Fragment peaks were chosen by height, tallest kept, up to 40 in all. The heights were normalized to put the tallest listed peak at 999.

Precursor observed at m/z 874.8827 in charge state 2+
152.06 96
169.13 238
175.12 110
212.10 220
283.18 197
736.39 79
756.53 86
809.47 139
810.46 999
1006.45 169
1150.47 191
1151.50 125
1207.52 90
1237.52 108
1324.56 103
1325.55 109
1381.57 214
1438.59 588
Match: GGPVGGSSGSGGGSGSGGWER
Confidence: 90%
Molecular formula: C69H105N25O29
Theoretical neutral mass: 1747.7510 Da
Error: -0.1 ppm
Share of listed intensity explained: 47%
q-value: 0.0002
Source protein: Peptidase S49, periplasmic serine protease (ClpP class) (sohB, Q1LKL3)
Peaks accounted for:
ion	m/z
y1+	175.12
y11+	1006.45
y13+	1150.47
y14+	1237.52
y15+	1324.56
y16+	1381.57
y17+	1438.59
b3+	212.10
y15+ iso1	1325.55

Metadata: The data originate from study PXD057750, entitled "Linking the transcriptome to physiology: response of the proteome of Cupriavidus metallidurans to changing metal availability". Sample: Cupriavidus metallidurans CH34. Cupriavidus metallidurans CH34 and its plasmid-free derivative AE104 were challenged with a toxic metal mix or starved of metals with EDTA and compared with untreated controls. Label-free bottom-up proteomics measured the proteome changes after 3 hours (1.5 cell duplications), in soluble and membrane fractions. The sample: medium: Tris-buffered mineral salt medium with sodium gluconate. The enzyme used for digestion was trypsin. The spectra come from Orbitrap Exploris 480, and fragmentation was by HCD.